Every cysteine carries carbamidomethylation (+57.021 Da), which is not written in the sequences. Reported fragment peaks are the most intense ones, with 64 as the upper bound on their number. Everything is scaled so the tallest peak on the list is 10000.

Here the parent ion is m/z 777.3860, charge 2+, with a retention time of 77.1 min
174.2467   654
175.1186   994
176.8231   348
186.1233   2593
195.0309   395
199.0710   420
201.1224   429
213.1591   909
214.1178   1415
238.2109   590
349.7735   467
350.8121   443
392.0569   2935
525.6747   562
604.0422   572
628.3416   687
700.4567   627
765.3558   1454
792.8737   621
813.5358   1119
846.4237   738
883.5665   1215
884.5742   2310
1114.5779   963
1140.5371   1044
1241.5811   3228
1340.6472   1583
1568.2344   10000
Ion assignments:
175.1186 y1
186.1233 a2
214.1178 b2
765.3558 y6
1140.5371 y9
1241.5811 y10
1340.6472 y11
Best candidate: NVVTDFLSLCETR
How sure: 90%
Also possible: none
Monoisotopic mass: 1552.7555 Da; Precursor error: +1.2 ppm; Explained intensity: 31%; Cleavages seen: 5 of 12; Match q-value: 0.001; Protein: Receptor expression-enhancing protein (G4VML4); Position in protein: 19-31; Organism: Schistosoma mansoni

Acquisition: The material is from Schistosoma mansoni. Experimental condition: material: esophageal fragment of adult worm; time: adult, 45 days after mouse infection. The enzyme used for digestion was trypsin. MS/MS acquired on Q Exactive HF.